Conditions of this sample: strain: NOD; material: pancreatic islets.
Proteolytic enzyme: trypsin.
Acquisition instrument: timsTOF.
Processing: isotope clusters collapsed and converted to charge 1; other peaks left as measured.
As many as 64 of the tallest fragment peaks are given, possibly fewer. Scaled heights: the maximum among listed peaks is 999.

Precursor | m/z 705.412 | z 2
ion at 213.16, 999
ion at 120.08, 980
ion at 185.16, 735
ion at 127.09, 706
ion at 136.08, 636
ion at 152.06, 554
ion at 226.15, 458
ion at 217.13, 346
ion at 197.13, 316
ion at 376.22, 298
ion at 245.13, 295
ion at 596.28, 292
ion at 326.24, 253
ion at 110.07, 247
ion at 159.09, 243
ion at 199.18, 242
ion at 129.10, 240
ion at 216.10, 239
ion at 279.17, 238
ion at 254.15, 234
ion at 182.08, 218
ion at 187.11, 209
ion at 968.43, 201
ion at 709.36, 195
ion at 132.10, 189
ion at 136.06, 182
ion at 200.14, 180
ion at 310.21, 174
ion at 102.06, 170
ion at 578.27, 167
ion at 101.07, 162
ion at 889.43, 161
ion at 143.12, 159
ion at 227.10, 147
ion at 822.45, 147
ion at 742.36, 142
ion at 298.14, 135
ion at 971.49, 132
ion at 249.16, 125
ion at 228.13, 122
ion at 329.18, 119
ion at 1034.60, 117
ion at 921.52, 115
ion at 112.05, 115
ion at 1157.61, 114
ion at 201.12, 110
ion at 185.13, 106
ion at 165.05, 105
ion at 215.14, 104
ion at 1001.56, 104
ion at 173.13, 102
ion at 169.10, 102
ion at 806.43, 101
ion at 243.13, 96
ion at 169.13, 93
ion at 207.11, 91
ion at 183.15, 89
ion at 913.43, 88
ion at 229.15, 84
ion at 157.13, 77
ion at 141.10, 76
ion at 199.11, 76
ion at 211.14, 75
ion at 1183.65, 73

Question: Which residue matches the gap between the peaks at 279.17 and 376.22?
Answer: The gap amounts to 97.05; the matching residue is proline (P) at residue mass 97.05.

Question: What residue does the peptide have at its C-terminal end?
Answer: L/I = leucine or isoleucine.

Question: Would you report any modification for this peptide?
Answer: No, nothing to report.

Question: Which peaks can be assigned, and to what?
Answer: y1 +L (132.10); y2 +F (279.17); y3 +P (376.22); y9 (971.49); b2 +LV (213.16); b3 +L (326.24); b9 (921.52); b10 +L (1034.60); a2 (185.16); immonium H (110.07); immonium F (120.08)

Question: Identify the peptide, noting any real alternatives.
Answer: LVLIGSNHSLPFL
Confidence in the match: very strong

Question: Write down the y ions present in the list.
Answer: y1, y2, y3 and y9.

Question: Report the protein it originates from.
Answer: Protein transport protein Sec16A (Sec16a, E9QAT4), residues 1775 to 1787.

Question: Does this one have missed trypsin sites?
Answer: There are none.